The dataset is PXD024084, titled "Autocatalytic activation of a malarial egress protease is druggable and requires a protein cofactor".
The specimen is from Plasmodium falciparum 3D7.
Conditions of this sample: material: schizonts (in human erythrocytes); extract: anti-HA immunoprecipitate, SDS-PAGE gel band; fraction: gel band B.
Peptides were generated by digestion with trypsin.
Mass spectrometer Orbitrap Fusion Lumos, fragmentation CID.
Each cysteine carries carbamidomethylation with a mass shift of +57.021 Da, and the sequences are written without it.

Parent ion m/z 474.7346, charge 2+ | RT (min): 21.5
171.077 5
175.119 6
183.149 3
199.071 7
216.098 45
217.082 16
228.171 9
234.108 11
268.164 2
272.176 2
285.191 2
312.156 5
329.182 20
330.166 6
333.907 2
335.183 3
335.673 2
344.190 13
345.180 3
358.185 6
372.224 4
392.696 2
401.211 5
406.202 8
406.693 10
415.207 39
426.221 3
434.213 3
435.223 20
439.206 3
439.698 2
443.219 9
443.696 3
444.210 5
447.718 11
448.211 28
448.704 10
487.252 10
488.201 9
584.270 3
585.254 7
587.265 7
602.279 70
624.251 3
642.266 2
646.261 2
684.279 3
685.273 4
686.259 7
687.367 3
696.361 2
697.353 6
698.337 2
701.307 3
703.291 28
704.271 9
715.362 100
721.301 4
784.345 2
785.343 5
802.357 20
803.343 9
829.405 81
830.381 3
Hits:
- KVGSDDLNT - 99%
Molecular formula: C38H65N11O17; Monoisotopic mass: 947.4560 Da; Error: -1.4 ppm; Bond coverage: 7 of 8; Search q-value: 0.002; Protein: Serine-repeat antigen protein 6 (SERA6, Q9TY96); Location: 67-75; Organism: Plasmodium falciparum; Observed mass: 947.455 Da; Order taken from the database: K1-V2
Peak identities: y2+ 234.108 | y7+ 721.301 | b2+ 228.171 | b3+ 285.191 | b4+ 372.224 | b5+ 487.252 | b6+ 602.279 | b7+ 715.362 | b7++ 358.185 | b8+ 829.405 | b8++ 415.207 | y2-H2O+ 216.098 | y2-NH3+ 217.082 | y3-H2O+ 329.182 | y3-NH3+ 330.166 | y4-H2O+ 444.210 | y6-H2O+ 646.261 | y7-H2O+ 703.291 | y7-NH3+ 704.271 | y8-H2O+ 802.357 | y8-NH3+ 803.343 | b3-NH3+ 268.164 | b6-H2O+ 584.270 | b6-NH3+ 585.254 | b7-H2O+ 697.353 | b7-NH3+ 698.337 | b8-H2O++ 406.202 | b8-NH3++ 406.693 | a7+ 687.367